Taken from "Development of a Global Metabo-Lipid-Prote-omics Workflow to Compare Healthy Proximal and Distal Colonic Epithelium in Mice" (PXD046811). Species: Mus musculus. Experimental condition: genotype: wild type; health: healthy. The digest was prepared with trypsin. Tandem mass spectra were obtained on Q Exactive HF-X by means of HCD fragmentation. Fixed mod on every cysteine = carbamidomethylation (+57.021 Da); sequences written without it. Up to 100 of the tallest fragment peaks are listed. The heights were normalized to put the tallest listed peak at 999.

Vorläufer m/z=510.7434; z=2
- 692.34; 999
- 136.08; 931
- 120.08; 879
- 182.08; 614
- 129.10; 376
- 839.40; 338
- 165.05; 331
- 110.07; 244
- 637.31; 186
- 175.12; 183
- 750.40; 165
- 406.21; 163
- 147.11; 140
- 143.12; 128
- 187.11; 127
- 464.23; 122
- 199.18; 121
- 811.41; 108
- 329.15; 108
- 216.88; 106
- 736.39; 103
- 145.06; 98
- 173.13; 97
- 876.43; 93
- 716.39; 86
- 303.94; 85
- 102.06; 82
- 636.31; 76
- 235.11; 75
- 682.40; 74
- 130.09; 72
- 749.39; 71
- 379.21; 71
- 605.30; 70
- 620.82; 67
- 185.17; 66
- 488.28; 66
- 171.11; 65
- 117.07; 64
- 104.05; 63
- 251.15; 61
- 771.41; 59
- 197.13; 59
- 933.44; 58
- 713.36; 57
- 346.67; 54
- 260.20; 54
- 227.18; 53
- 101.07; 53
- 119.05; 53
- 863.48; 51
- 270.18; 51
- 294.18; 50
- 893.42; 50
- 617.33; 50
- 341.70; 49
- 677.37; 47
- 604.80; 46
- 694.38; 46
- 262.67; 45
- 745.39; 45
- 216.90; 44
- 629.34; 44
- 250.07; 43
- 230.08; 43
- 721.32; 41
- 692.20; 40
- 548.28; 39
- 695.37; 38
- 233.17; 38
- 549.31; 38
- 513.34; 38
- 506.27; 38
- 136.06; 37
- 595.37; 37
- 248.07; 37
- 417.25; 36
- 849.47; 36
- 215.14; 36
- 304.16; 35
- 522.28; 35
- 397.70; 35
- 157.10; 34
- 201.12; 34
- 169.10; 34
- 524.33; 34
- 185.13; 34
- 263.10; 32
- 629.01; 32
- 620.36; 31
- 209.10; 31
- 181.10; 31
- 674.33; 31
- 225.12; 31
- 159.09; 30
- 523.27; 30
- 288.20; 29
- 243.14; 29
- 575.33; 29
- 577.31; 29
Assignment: SGYRIDFY, probability 0.99
Modifications: none | Elemental formula: C48H65N11O14 | Source protein: Protein SET (Set, Q9EQU5) | Location: 132-139 | Organism: Mus musculus | Observed mass: 1019.472 Da | Peptide ends: one end was not made by the enzyme | Residues whose order the peaks leave open: none
Labelled peaks: [(117.07, "a2"), (120.08, "F immonium"), (136.08, "Y immonium"), (145.06, "b2"), (182.08, "y1"), (235.11, "int(DF-CO)"), (263.10, "int(DF)"), (329.15, "y2"), (346.67, "b6++"), (464.23, "b4"), (548.28, "int(YRID)"), (549.31, "a5"), (577.31, "b5"), (674.33, "b6-H2O"), (692.34, "b6"), (713.36, "y5"), (811.41, "a7"), (839.40, "b7"), (876.43, "y6"), (933.44, "y7")]